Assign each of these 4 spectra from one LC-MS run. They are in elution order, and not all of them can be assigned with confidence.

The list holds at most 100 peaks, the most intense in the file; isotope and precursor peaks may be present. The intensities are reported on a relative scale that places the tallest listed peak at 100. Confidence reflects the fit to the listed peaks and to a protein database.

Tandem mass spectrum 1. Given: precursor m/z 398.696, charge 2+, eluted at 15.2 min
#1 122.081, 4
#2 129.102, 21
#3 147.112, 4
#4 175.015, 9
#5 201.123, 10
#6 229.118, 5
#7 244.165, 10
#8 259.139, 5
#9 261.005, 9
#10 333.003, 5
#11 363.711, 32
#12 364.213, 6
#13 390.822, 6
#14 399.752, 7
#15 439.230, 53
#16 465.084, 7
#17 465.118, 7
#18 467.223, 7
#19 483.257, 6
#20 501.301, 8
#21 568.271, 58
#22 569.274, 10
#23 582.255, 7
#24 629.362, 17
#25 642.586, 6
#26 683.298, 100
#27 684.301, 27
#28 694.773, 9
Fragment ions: nothing assigned
Candidates, best first: not identified

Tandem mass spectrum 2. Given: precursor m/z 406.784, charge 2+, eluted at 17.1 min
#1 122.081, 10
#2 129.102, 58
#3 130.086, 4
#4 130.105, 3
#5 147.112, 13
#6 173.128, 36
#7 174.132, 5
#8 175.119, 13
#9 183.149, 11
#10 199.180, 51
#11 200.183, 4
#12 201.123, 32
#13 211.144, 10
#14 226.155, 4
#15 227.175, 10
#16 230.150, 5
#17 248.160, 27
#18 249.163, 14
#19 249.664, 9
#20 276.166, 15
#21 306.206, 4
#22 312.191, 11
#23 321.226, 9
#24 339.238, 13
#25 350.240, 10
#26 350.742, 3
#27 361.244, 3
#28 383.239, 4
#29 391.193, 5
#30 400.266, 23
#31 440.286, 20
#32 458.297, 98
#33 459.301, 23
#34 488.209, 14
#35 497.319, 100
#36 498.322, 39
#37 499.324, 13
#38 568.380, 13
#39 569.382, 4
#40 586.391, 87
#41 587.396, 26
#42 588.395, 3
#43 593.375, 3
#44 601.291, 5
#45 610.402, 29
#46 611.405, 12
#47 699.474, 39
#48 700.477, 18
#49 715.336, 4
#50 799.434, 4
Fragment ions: 147.112 -> y1 +K; 248.160 -> y2 +T; 361.244 -> y3 +I; 458.297 -> y4 +P; 586.391 -> y5 +K; 699.474 -> y6 +L; 350.240 -> y6 2+; 227.175 -> b2 +LL; 129.102 -> y1-H2O; 130.086 -> y1-NH3; 230.150 -> y2-H2O; 440.286 -> y4-H2O; 568.380 -> y5-H2O; 199.180 -> a2; 183.149 -> int PI-CO; 211.144 -> int PI; 226.155 -> int KP; 312.191 -> int PIT; 339.238 -> int LKP; 130.105 -> y1-H2O M+1; 200.183 -> a2 M+1; 350.742 -> y6 2+ M+1; 459.301 -> y4 M+1; 569.382 -> y5-H2O M+1; 587.396 -> y5 M+1; 588.395 -> y5 M+2; 700.477 -> y6 M+1
Candidates, best first:
1) LLKPITK: high, 95%
Modified residues: none
Formula: C39H73N9O9
Matched intensity: 59%
Backbone bonds with an ion: 6 of 6

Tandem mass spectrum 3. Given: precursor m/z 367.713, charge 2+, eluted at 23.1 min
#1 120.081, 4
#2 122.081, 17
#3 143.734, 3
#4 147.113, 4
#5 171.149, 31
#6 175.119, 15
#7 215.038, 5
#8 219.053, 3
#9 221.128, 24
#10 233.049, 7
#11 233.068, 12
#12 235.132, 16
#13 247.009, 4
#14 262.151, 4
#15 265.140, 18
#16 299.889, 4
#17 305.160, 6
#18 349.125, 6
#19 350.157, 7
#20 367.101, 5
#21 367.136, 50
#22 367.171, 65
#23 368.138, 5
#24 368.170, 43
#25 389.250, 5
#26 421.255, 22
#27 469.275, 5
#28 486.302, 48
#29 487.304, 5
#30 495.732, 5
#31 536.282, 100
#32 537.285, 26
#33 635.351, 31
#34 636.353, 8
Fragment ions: nothing assigned
Candidates, best first: not identified

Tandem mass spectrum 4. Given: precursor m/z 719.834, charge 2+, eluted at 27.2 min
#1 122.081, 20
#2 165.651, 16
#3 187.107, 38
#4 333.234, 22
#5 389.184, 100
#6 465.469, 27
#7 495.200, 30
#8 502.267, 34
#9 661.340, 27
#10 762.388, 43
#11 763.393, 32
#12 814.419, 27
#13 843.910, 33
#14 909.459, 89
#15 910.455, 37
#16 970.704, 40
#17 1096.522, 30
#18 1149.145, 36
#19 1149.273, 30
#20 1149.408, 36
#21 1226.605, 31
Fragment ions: 661.340 -> y5; 762.388 -> y6 +T; 909.459 -> y7 +F; 187.107 -> a2; 763.393 -> y6 M+1; 910.455 -> y7 M+1
Candidates, best first:
1) DVEDAFTMQNIR: high, 85%
2) other: very low, 15%
Modified residues: none
Formula: C60H95N17O22S
Matched intensity: 34%
Backbone bonds with an ion: 3 of 11

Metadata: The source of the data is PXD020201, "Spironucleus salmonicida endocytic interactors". organism=Spironucleus salmonicida. Native anti-HA co-immunoprecipitation from wild-type and HA-CHC transgenic S. salmonicida trophozoites without cross-linking; SDS-PAGE, Instant blue staining, in-gel trypsin digestion; label-free LC-MS/MS on Orbitrap Fusion Lumos; Scaffold spectral-count filtering. Conditions of this sample: extract: native anti-HA co-immunoprecipitation eluate. Proteins were subjected to digestion with trypsin. Instrument used: Orbitrap Fusion Lumos.